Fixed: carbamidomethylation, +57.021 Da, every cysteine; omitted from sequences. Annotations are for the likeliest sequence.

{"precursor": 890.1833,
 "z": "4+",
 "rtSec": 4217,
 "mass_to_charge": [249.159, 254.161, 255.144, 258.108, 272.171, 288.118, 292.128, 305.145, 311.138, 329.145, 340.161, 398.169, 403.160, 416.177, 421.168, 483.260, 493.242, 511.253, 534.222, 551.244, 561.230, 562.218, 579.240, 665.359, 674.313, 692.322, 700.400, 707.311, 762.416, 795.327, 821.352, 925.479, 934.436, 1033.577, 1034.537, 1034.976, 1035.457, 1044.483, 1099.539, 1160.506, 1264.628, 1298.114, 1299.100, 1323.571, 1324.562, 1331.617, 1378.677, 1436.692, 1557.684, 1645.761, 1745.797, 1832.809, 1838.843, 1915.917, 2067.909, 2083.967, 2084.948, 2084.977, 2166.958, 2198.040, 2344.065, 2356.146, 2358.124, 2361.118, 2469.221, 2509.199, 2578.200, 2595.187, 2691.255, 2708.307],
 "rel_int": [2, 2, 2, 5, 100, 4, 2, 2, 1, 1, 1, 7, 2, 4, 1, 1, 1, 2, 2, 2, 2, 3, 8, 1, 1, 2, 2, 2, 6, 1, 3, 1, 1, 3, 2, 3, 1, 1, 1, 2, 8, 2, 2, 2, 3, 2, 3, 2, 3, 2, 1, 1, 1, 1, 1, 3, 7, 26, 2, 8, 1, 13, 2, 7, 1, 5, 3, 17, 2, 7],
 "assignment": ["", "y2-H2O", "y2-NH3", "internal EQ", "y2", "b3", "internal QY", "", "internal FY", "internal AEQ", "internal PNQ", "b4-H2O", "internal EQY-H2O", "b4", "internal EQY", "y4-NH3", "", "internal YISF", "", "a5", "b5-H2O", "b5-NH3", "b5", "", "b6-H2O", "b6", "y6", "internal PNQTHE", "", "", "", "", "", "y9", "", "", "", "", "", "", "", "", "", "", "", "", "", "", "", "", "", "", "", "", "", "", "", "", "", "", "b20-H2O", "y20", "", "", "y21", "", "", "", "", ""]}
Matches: {"SAEQYISFYLPNQTHENPQNYPHVSIIDPR": "90%"}
Calculated monoisotopic mass: 3556.7011 Da
Share of listed intensity explained: 54%
Bonds covered: 9 of 29
Precursor neutral mass: 3556.704 Da
Stretches of unproven order: S1-E3, S7-Y9, P11-Y21, P22-V24, S25-D28, P29-R30

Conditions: Sample source (organism): Sordaria macrospora. Conditions of this sample: strain: R19027 (wild type); genotype: wild type; genome: PRJNA391581; material: mycelium; time: 7 days; medium: BMM liquid medium; method: trypsin digestion, pH 8. Proteolytic enzyme: trypsin.